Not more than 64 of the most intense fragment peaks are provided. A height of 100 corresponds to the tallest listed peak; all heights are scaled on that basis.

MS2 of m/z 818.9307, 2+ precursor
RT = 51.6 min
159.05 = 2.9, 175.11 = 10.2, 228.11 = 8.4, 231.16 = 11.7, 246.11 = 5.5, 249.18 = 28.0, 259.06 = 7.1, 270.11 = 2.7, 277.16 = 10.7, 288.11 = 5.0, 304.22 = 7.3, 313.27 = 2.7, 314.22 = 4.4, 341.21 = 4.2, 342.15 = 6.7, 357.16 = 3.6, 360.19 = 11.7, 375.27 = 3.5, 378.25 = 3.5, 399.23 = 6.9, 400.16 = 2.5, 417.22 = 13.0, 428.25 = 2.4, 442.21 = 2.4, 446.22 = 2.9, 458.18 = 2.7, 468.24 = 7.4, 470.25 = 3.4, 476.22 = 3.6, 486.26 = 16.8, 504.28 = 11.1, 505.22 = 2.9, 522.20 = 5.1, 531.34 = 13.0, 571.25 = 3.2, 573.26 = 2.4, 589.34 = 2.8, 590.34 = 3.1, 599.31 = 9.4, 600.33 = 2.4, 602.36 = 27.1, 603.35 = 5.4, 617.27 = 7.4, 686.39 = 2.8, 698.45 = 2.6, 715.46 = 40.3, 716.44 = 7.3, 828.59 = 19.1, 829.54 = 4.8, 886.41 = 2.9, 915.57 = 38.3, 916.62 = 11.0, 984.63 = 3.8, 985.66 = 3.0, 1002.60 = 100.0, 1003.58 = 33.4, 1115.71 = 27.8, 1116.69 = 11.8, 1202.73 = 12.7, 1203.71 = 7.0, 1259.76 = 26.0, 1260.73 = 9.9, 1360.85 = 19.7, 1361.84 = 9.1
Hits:
1. EFTGSISSIIANIER | 0.99
Modified residues: none; Precursor mass error: +0.0 ppm; Share of listed intensity explained: 79%; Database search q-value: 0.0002; Source protein: Methyl-accepting chemotaxis sensory transducer (Ccel_3226, B8I0W0); Protein's organism: Ruminiclostridium cellulolyticum; Measured neutral mass: 1635.847 Da; Stretches of unproven order: E1-F2, N12-I13
Peak assignments: y1 = 175.11, y2 = 304.22, y4 = 531.34, y5 = 602.36, y6 = 715.46, y7 = 828.59, y8 = 915.57, y9 = 1002.60, y10 = 1115.71, y11 = 1202.73, y12 = 1259.76, y13 = 1360.85, b2 = 277.16, b3 = 378.25, b5 = 522.20, y3-H2O = 399.23, y6-NH3 = 698.45, y9-H2O = 984.63, b2-H2O = 259.06, b3-H2O = 360.19, b5-H2O = 504.28, b6-H2O = 617.27, a2 = 249.18, b4-H2O or y3 = 417.22, y3-H2O iso1 = 400.16, y5 iso1 = 603.35, y6 iso1 = 716.44, y7 iso1 = 829.54, y8 iso1 = 916.62, y9 iso1 = 1003.58, y10 iso1 = 1116.69, y12 iso1 = 1260.73, y13 iso1 = 1361.84

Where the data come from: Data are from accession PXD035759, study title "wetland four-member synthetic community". Sample conditions: organism: Ruminiclostridium cellulolyticum + Desulfovibrio vulgaris + Methanospirillum hungatei + Methanosaeta concilii; strain: H10 + Hildenborough + JF-1 + GP6; material: cells (quad-culture cell pellet); medium: modified VM medium with 10 g/L cellulose. Digestion enzyme: trypsin. Mass spectrometer: LTQ Orbitrap Elite. Fragmentation method: HCD. Fragment m/z values are accurate only to about 0.5.